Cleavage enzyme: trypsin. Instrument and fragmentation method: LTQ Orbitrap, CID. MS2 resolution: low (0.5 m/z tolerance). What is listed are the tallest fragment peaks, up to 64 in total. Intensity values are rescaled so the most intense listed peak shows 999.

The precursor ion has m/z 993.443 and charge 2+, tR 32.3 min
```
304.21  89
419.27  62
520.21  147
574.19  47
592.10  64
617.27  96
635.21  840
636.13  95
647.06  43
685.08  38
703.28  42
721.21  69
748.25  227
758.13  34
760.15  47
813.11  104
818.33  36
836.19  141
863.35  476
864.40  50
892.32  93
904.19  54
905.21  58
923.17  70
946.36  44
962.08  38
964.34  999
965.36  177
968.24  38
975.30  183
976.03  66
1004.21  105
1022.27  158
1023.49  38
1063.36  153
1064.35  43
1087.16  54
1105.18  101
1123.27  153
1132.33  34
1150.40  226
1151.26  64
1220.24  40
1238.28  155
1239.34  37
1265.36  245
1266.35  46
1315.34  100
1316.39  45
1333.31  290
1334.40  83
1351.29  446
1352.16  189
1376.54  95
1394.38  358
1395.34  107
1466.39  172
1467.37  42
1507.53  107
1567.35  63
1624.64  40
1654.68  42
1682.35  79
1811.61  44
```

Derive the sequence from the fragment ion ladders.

Since the precursor at m/z 993.443 has charge 2+, its neutral mass is 1984.871 Da.

y series, read from the C-terminus, starting from water plus a proton (19.018):
y2 304.21: +285.19 = perhaps E + R, or V + W (order unknown)
y3 419.27: +115.06 = D
y4 520.21: +100.94 = T
y5 635.21: +115.00 = D
y6 748.25: +113.04 = L/I
y7 863.35: +115.10 = D
y8 964.34: +100.99 = T
y9 1063.36: +99.02 = V
y10 1150.40: +87.04 = S
y11 1265.36: +114.96 = D
y12 1394.38: +129.02 = E
y13 1507.53: +113.15 = L/I
Beyond the last y ion, up to the whole peptide (MH+): 478.35 = residues not identified by this step

b series, read from the N-terminus, starting from a proton (1.007):
b? 592.10: +591.09 = residues not identified by this step
b? 721.21: +129.11 = E
b? 836.19: +114.98 = D
b? 923.17: +86.98 = S
b? 1022.27: +99.10 = V
b? 1123.27: +101.00 = T
b? 1238.28: +115.01 = D
b? 1351.29: +113.01 = L/I
b? 1466.39: +115.10 = D
b? 1811.61: +345.22 = residues not identified by this step
From: last b ion; to: whole peptide (MH+ - H2O); difference: 156.26 = R

Joining the ladders at b 1811.61 and y 304.21: 128.93 = E

Partial sequence: [gap 478.35]LEDSVTDLDTDER. Mass does not tell L from I, so L stands for either.

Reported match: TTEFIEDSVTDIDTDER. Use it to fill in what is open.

The gap of 478.35 is TTEF, calculated 478.206.
Calculated mass 1984.875 Da; observed 1984.871 Da.

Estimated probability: 99%
Fragment matches: y2 304.21, y3 419.27, y4 520.21, y5 635.21, y6 748.25, y7 863.35, y8 964.34, y9 1063.36, y10 1150.40, y11 1265.36, y12 1394.38, y13 1507.53, y15²⁺ 892.32, b5 592.10, b6 721.21, b7 836.19, b8 923.17, b9 1022.27, b10 1123.27, b11 1238.28, b12 1351.29, b13 1466.39, b16 1811.61, y8-H2O 946.36, y10-H2O 1132.33, y12-H2O 1376.54, b5-H2O 574.19, b6-H2O 703.28, b7-H2O 818.33, b8-H2O 905.21, b9-H2O 1004.21, b10-H2O 1105.18, b11-H2O 1220.24, b12-H2O 1333.31, y5 isotope 636.13, y7 isotope 864.40, y8 isotope 965.36, y9 isotope 1064.35, y10 isotope 1151.26, b11 isotope 1239.34, y11 isotope 1266.35, b12-H2O isotope 1334.40, b12 isotope 1352.16, y12 isotope 1395.34, b13 isotope 1467.37